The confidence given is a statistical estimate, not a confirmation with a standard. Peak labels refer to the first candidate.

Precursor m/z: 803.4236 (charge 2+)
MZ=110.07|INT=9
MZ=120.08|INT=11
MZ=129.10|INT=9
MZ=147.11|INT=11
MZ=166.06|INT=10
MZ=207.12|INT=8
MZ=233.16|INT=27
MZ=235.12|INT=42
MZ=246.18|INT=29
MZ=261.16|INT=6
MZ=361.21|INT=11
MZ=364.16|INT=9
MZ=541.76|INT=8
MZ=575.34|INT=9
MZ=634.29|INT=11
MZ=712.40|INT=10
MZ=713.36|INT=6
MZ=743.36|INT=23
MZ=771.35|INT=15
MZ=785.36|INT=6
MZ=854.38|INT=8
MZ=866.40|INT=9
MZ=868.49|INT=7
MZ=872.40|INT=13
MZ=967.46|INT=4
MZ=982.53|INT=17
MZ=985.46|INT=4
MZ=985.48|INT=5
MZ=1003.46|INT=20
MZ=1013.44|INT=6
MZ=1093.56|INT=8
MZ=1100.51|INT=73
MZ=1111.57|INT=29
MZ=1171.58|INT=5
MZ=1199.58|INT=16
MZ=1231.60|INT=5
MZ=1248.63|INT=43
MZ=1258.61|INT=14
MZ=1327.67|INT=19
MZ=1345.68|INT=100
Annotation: 110.07 [immonium H], 120.08 [immonium F], 129.10 [y1-H2O], 147.11 [y1], 207.12 [internal PH-CO], 233.16 [a2], 235.12 [internal PH], 246.18 [y2], 261.16 [b2], 361.21 [y3], 364.16 [internal PHE], 575.34 [y5], 634.29 [internal PHENGV], 712.40 [y6], 868.49 [y8], 982.53 [y9], 1093.56 [y10-H2O], 1111.57 [y10], 1231.60 [y11-NH3], 1248.63 [y11], 1327.67 [y12-H2O], 1345.68 [y12]
Proposed peptides:
1) FIPHENGVHTIDVK (confidence 99%)
Precursor mass error: +1.0 ppm; Bonds covered: 10 of 13; Observed mass: 1604.833 Da

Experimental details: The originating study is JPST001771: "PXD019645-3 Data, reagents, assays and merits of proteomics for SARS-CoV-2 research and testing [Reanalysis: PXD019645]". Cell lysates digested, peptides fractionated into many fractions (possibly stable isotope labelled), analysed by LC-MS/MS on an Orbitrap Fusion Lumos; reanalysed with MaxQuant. Peptides were generated by digestion with trypsin. What were the spectra measured on? Orbitrap Fusion Lumos.